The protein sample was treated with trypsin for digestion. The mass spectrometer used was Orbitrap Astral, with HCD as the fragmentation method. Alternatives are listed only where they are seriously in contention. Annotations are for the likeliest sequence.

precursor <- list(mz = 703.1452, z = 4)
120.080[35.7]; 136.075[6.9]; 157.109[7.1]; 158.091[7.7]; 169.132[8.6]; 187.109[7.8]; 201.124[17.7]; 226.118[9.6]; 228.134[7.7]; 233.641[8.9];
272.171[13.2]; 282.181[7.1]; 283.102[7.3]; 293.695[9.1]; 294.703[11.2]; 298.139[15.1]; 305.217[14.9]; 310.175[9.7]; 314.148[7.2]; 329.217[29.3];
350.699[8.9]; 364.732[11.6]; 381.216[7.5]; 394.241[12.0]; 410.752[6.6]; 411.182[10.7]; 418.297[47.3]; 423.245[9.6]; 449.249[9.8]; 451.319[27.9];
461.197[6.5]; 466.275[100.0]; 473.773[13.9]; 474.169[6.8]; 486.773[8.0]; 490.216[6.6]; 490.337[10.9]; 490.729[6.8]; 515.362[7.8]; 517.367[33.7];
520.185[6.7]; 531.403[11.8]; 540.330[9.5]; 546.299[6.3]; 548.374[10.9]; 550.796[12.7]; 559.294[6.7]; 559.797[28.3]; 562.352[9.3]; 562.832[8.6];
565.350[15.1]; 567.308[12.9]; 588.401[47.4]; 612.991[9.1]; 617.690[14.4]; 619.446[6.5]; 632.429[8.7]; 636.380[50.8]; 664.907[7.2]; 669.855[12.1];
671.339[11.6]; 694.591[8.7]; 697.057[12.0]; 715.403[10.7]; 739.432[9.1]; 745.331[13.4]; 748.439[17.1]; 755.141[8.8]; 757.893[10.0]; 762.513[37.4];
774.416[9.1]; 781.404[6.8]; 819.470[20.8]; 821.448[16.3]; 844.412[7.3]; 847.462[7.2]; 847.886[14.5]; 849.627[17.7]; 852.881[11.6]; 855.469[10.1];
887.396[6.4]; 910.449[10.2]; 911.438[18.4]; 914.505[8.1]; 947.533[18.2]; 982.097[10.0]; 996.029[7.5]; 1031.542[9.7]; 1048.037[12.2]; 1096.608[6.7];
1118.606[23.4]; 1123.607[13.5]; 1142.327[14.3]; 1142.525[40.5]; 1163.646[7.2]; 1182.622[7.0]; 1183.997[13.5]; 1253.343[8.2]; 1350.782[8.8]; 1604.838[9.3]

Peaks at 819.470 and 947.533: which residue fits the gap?
The difference is 128.063, which corresponds to glutamine (Q), residue mass 128.059.

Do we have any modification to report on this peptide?
Yes (a TMTpro tag on the N-terminus and carbamidomethylation on C4).

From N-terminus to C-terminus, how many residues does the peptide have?
Residues: 24.

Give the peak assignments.
* 157.109 = y(1)-18
* 158.091 = y(1)-17
* 233.641 = y(4)^2+
* 272.171 = y(2)
* 314.148 = internal AQN
* 418.297 = b(1)
* 449.249 = y(4)-17
* 466.275 = y(4)
* 517.367 = b(2)
* 565.350 = y(5)
* 588.401 = b(3)
* 636.380 = y(6)
* 748.439 = b(4)
* 819.470 = b(5)
* 947.533 = b(6)
* 1118.606 = b(8)
* 1350.782 = y(13)

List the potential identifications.
(+304.21)-LVAC(+57.02)AQNGLEVSLSSLNLAVPPPR
Probability: 99%

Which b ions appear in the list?
b1, b2, b3, b4, b5, b6 and b8.

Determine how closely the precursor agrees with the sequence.
We calculate m/z 703.1446, so the error is +0.9 ppm.